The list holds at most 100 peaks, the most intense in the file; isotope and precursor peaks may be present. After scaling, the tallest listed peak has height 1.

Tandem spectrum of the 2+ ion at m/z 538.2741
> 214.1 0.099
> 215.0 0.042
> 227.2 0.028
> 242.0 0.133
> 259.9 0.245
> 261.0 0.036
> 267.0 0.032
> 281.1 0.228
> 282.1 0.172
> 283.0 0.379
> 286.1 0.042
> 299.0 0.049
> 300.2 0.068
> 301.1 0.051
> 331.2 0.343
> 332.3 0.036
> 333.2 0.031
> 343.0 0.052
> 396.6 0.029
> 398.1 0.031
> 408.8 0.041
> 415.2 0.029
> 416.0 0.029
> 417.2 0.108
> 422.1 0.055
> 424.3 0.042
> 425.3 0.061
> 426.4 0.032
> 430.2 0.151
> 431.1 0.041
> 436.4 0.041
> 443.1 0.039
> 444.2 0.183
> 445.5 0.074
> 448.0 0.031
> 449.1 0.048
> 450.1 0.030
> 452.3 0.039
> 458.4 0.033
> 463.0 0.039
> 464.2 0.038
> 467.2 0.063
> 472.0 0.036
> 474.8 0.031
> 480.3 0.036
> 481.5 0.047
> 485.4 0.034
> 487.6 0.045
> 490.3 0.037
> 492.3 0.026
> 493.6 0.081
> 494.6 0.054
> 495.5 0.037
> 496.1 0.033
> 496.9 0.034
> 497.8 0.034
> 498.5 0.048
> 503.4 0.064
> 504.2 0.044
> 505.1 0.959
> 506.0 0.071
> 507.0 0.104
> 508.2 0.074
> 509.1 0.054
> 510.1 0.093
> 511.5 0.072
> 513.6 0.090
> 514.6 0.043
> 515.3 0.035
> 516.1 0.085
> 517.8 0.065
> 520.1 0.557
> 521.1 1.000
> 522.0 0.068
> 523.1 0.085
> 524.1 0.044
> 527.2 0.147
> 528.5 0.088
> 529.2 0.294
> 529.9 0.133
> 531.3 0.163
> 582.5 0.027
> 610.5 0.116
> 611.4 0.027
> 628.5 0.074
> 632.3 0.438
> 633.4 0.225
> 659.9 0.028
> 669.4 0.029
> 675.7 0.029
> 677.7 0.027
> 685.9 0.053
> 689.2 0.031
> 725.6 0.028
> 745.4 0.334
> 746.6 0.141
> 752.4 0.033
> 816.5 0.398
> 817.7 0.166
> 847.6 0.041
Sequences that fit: {"SD[Carbamidomethyl]ALTTPWK": 0.40, "[Carbamidomethyl]-SDALTTPWK": 0.30, "another sequence or form": 0.30}
Localization is not certain.
Neutral mass: 1074.534 Da
Matched peaks, taking the likeliest candidate:
430.2 → y(3)
531.3 → y(4)
632.3 → y(5)
745.4 → y(6)
816.5 → y(7)
259.9 → b(2)
331.2 → b(3)
444.2 → b(4)
242.0 → b(2)-18
527.2 → b(5)-18
529.2 → prec-18^2
431.1 → y(3) iso1
633.4 → y(5) iso1
746.6 → y(6) iso1
817.7 → y(7) iso1

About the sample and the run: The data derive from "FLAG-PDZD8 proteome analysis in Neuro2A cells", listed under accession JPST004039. The sample was obtained from Mus musculus. Anti-FLAG immunoprecipitation from whole-cell extracts, SDS-PAGE with silver staining, shotgun LC-MS/MS on an LTQ Orbitrap. Recorded for this sample: strain: Neuro2A; material: cells; extract: anti-FLAG immunoprecipitate. The proteins underwent trypsin digestion. Acquisition was done on LTQ Orbitrap. Expect fragment mass errors of up to 0.5 m/z.